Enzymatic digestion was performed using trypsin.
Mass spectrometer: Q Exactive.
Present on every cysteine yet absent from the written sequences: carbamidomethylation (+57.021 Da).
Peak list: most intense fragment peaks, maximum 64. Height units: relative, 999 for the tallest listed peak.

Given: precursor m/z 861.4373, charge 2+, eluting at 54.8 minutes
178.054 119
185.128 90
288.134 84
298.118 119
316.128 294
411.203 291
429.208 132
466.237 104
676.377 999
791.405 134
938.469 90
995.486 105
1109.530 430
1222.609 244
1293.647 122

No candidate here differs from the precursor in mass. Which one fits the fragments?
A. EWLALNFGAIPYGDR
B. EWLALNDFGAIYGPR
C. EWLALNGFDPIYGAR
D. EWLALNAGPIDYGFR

Best fit: C
Matched fragment ions of the b and y series: 7 for A, 7 for B, 10 for C and 6 for D.

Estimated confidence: high
Matched peaks: y(4) 466.24, y(6) 676.38, y(7) 791.41, y(8) 938.47, y(9) 995.49, y(10) 1109.53, y(11) 1222.61, y(12) 1293.65, b(2) 316.13, b(3) 429.21, b(2)-H2O 298.12, b(3)-H2O 411.20, a(2) 288.13, LA internal 185.13